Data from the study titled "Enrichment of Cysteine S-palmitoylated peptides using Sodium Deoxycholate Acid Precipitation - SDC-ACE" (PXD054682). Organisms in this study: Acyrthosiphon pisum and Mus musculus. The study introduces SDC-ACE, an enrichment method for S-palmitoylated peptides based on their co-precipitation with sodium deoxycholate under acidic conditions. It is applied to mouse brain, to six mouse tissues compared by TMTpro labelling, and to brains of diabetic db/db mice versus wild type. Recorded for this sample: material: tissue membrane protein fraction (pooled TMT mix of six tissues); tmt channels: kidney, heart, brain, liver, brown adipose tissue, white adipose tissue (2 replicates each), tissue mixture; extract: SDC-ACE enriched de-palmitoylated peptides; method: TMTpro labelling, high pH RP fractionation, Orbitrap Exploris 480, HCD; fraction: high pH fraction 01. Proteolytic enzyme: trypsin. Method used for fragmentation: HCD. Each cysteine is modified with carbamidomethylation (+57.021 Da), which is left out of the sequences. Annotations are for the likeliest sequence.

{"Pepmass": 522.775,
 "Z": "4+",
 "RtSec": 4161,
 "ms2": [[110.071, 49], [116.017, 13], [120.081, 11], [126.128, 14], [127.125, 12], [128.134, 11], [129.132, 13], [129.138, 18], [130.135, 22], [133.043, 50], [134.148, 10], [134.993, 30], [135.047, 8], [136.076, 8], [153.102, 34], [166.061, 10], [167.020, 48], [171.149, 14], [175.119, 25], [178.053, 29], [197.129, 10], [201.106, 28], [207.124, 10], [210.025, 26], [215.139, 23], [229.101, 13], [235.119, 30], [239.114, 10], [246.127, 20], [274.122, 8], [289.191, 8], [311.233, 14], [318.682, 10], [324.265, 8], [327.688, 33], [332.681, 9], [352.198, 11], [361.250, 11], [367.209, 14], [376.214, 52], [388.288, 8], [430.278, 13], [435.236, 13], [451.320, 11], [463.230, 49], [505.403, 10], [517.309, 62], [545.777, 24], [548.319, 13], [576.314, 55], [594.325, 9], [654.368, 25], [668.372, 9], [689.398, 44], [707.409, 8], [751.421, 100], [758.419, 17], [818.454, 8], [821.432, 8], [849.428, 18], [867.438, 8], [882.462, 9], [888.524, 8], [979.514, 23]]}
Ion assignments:
y_1 175.119
y_4 430.278
y_5 517.309
y_6 654.368
y_6^2+ 327.688
y_7 751.421
y_7^2+ 376.214
y_8 882.462
y_9 979.514
b_5 594.325
b_6 707.409
b_7 867.438
y_6-H2O^2+ 318.682
y_7-H2O^2+ 367.209
y_10-H2O^2+ 545.777
b_4-H2O 463.230
b_5-H2O 576.314
b_6-H2O 689.398
b_7-H2O 849.428
a_2 215.139
PM-CO internal 201.106
PH-CO internal 207.124
PM internal 229.101
PH internal 235.119
TH internal 239.114
LC-CO internal 246.127
LC internal 274.122
ITH internal 352.198
immonium H 110.071
immonium C(cam) 133.043
Suggested sequence: EITHLLCIEPMPHSAIAR 0.99
Chemical formula: C91H150N26O26S2; Calculated monoisotopic mass: 2087.0656 Da; Bond coverage: 10 of 17; Protein: E3 ubiquitin-protein ligase UBR1 (Ubr1, O70481); Residues: 771-788; Protein's organism: Mus musculus; Order not shown by the fragments: E1-L5, I8-E9, A15-A17